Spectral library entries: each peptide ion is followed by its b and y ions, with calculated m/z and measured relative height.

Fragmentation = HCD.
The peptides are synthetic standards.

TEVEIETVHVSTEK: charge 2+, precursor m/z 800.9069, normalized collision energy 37
(231.098, 1000)[b2] (700.362, 270)[y6] (330.166, 220)[b3] (563.304, 140)[y5] (1029.521, 140)[y9] (459.209, 120)[b4]
(464.235, 120)[y4] (900.479, 120)[y8] (147.113, 90)[y1] (1271.648, 90)[y11] (799.431, 80)[y7] (1142.605, 80)[y10]
(276.155, 50)[y2] (1370.716, 50)[y12] (572.293, 40)[b5] (901.451, 40)[b8]

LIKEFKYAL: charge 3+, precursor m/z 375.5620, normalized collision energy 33
(132.102, 1000)[y1] (449.755, 450)[y7(2+)] (494.297, 310)[y4] (203.139, 300)[y2] (641.366, 200)[y5] (770.408, 200)[y6]
(484.313, 180)[b4] (898.503, 140)[y7] (227.175, 110)[b2] (366.202, 80)[y3] (631.381, 60)[b5] (355.270, 30)[b3]
(497.292, 30)[b8(2+)] (506.297, 30)[y8(2+)] (759.476, 20)[b6] (461.773, 10)[b7(2+)]

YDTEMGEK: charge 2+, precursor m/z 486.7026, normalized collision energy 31
(694.308, 1000)[y6] (809.335, 940)[y7] (464.217, 470)[y4] (279.098, 350)[b2] (333.177, 310)[y3] (593.260, 190)[y5]
(147.113, 90)[y1] (276.155, 80)[y2] (380.145, 30)[b3]

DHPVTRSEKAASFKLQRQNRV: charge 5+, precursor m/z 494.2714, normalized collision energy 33
(253.093, 1000)[b2] (673.712, 350)[y17(3+)] (706.735, 340)[y18(3+)] (638.368, 300)[y10(2+)] (521.317, 260)[y8(2+)] (594.852, 260)[y9(2+)]
(457.270, 250)[y7(2+)] (709.405, 200)[y12(2+)] (673.886, 190)[y11(2+)] (118.086, 180)[y1] (473.272, 100)[y12(3+)] (400.728, 80)[y6(2+)]
(773.452, 60)[y13(2+)] (425.914, 50)[y10(3+)] (449.593, 40)[y11(3+)] (516.289, 40)[y4] (347.881, 20)[y8(3+)]